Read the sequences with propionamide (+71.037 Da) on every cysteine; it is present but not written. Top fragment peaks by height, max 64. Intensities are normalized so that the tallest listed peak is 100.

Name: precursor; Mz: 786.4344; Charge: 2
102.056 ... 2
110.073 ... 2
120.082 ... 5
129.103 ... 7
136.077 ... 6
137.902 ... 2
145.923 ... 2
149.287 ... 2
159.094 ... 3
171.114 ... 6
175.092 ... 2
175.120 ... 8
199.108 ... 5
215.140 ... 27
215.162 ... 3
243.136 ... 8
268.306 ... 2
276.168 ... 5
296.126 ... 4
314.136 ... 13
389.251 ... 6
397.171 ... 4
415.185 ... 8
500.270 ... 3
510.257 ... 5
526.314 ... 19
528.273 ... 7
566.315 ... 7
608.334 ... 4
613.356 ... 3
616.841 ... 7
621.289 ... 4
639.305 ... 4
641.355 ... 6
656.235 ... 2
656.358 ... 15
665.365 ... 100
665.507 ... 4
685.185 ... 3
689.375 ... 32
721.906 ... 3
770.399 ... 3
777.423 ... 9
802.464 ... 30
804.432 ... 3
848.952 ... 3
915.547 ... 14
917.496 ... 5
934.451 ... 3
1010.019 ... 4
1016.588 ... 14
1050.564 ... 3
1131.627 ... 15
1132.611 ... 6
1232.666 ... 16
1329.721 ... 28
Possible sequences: {"ELPTDTLLYHLTR": "90%"}
Mods: none
Chemical formula: C71H114N18O22
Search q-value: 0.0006
Source protein: Formate dehydrogenase (GFC01_04340, A0A6N7INC2)
Termini: one end was not made by the enzyme
Residues the ladder does not order: none
Ions assigned: a1 = 102.056; Imm-H = 110.073; Imm-Y = 136.077; internal-PT-CO = 171.114; y1 = 175.120; internal-PT = 199.108; a2 = 215.140; b2 = 243.136; y2 = 276.168; internal-PTD-H2O = 296.126; internal-PTD = 314.136; y3 = 389.251; internal-PTDT = 415.185; y4 = 526.314; internal-PTDTL = 528.273; y9²⁺ = 566.315; y10-NH3²⁺ = 608.334; y10²⁺ = 616.841; b6-H2O = 639.305; internal-PTDTLL = 641.355; y11-H2O²⁺ = 656.358; y11²⁺ = 665.365; y5 = 689.375; y12²⁺ = 721.906; b7 = 770.399; precursor-H2O²⁺ = 777.423; y6 = 802.464; y7 = 915.547; y8 = 1016.588; y9 = 1131.627; y10 = 1232.666; y11 = 1329.721

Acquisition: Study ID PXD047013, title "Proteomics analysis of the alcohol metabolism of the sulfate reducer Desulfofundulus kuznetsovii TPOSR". The biological material was derived from Desulfofundulus sp. TPOSR. Conditions of this sample: strain: TPOSR (DSM 110707); genome: GCF_011393055.1; material: cells; treatment: lactate (20 mM) as electron donor; time: mid-exponential phase. Enzyme used for proteolysis: trypsin. Measured on Orbitrap Exploris 480 (HCD).